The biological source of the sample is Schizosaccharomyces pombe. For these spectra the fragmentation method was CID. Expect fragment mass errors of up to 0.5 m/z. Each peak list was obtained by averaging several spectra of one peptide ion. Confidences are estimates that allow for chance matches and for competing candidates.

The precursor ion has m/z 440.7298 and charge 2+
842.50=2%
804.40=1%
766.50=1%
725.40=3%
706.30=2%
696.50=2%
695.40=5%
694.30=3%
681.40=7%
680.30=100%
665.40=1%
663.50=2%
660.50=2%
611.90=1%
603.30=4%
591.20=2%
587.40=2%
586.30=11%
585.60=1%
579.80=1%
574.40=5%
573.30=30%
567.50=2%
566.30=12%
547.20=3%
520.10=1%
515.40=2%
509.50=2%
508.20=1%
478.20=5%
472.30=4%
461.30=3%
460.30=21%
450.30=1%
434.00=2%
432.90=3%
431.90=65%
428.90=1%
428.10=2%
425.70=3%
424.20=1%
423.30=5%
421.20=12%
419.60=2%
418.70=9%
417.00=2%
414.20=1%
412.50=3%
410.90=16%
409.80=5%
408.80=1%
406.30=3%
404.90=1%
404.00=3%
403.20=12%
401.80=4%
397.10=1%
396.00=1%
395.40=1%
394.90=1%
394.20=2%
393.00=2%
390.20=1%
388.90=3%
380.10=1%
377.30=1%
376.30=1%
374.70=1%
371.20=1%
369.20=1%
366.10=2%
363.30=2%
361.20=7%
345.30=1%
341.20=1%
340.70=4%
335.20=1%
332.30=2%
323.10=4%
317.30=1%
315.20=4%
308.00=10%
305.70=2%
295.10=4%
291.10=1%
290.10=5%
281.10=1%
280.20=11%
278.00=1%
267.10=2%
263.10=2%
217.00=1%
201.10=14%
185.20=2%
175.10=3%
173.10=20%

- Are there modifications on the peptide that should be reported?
  Modifications to report: none.

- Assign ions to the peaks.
  175.10 is y1 +R; 290.10 is y2 +D; 403.20 is y3 +L; 566.30 is y4 +Y; 680.30 is y5 +N; 340.70 is y5^2+; 201.10 is b2 +SI; 315.20 is b3 +N; 478.20 is b4 +Y; 706.30 is b6 +LD; 460.30 is b4-H2O; 573.30 is b5-H2O; 173.10 is a2; 431.90 is p-H2O^2+; 681.40 is y5 iso1

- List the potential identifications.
  SINYLDR (prob. 0.99)